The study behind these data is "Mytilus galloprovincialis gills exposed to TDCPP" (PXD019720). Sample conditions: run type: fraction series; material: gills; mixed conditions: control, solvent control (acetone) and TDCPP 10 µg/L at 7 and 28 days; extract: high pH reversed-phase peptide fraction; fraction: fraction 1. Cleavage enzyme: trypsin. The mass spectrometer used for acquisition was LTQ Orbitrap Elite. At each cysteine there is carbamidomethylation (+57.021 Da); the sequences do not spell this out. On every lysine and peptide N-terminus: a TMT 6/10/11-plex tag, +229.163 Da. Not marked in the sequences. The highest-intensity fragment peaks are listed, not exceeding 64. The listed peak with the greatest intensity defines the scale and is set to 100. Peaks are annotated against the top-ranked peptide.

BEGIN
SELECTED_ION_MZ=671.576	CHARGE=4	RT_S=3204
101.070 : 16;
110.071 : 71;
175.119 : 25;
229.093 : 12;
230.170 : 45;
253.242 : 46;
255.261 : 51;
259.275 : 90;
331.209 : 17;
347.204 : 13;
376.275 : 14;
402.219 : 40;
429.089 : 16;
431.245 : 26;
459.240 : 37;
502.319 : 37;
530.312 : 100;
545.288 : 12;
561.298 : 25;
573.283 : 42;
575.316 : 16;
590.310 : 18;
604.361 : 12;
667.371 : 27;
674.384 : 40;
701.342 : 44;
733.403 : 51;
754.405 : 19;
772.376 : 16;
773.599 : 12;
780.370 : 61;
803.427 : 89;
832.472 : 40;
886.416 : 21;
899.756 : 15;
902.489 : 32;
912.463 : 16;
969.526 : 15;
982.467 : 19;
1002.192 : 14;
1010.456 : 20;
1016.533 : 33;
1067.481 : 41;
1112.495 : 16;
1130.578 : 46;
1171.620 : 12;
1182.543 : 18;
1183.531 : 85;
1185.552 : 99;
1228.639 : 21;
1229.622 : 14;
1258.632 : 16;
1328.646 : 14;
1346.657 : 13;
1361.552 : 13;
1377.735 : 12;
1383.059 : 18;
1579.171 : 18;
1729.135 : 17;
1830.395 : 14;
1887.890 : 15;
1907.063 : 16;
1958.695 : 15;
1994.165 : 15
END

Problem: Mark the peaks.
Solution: 376.275 [y1 +K], 604.361 [y3 +NN], 733.403 [y4 +E], 832.472 [y5 +V], 969.526 [y6 +H], 402.219 [b2 +GN(deam)], 459.240 [b3 +G], 573.283 [b4 +N], 701.342 [b5 +Q], 772.376 [b6 +A], 886.416 [b7 +N], 431.245 [a3], 545.288 [a4], 101.070 [immonium Q], 110.071 [immonium H], 230.170 [whole tag]

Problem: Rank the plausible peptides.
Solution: GN(deam)GNQANNNNDIGNSHVENNK [good, 95%]

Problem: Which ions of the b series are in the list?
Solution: b2, b3, b4, b5, b6 and b7.

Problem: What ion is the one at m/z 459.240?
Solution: At m/z 459.240: b3, corresponding to the first 3 residues (GNG), charge 1+.

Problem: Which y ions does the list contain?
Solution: y1, y3, y4, y5 and y6.